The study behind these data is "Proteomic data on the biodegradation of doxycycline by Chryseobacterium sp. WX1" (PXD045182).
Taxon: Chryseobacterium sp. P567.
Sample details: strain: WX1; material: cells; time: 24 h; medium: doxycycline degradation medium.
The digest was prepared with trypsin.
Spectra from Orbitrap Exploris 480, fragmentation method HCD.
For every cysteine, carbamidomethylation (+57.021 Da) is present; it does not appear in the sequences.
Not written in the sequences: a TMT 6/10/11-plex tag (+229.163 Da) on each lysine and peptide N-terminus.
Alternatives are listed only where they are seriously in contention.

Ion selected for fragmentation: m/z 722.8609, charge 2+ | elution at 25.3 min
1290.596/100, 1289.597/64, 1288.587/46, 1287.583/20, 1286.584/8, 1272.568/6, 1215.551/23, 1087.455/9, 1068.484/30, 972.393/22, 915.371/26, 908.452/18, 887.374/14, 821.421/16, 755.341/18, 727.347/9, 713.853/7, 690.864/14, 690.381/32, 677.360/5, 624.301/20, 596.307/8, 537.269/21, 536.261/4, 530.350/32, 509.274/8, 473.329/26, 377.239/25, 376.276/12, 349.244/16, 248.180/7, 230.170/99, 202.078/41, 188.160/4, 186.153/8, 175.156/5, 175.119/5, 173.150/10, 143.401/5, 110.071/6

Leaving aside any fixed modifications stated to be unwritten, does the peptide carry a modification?
No modification to report.

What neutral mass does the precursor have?
1443.707 Da. Working: subtract the proton mass 1.00728 from the m/z, then multiply by 2.

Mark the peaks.
| m/z | ion |
|---|---|
| 230.17 | tag ion |
| 349.24 | a1 |
| 376.28 | y1 |
| 377.24 | b1 |
| 473.33 | y2 |
| 509.27 | a2 |
| 530.35 | y3 |
| 537.27 | b2 |
| 596.31 | a3 |
| 624.30 | b3 |
| 690.38 | y4 |
| 713.85 | p-H2O^2 |
| 727.35 | a4 |
| 755.34 | b4 |
| 821.42 | y5 |
| 887.37 | a5 |
| 908.45 | y6 |
| 915.37 | b5 |
| 972.39 | b6 |
| 1068.48 | y7 |

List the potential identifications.
* FCSMCGPK	99%

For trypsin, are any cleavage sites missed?
None.